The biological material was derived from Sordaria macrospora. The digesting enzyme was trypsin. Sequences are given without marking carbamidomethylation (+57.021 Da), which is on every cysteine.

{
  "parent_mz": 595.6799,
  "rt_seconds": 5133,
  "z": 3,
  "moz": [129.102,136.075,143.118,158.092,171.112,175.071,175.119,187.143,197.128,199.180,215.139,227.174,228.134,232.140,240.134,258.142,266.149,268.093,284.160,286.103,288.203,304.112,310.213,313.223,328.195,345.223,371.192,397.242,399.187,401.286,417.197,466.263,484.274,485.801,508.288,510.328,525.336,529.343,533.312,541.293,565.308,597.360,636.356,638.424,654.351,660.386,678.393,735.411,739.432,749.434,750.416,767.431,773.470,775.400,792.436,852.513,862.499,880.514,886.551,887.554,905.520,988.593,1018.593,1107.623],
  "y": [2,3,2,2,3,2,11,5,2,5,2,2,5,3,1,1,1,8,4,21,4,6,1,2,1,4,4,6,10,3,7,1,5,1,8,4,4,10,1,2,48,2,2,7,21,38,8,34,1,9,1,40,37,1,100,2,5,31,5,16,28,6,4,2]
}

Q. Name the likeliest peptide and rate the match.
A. [Acetyl]-AEKPSVLIIGGLGYIGR
Estimated probability: 99%
Other candidates: n/a

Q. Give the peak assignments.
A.
- y1 +R, 175.119
- y2 +G, 232.140
- y3 +I, 345.223
- y4 +Y, 508.288
- y5 +G, 565.308
- y6 +L, 678.393
- y7 +G, 735.411
- y8 +G, 792.436
- y9 +I, 905.520
- y10 +I, 1018.593
- b3 +[Acetyl]-AEK, 371.192
- b6 +PSV, 654.351
- b7 +L, 767.431
- b8 +I, 880.514
- y1-17, 158.092
- y3-17, 328.195
- b8-18, 862.499
- a7, 739.432
- a8, 852.513
- internal IG-28, 143.118
- internal IG, 171.112
- internal LI-28, 199.180
- internal LI, 227.174
- internal IGG, 228.134
- internal EK-18, 240.134
- internal EK, 258.142
- internal PSV-18, 266.149
- internal PSV, 284.160
- internal PSVL, 397.242
- internal PSVLI, 510.328
- immonium Y, 136.075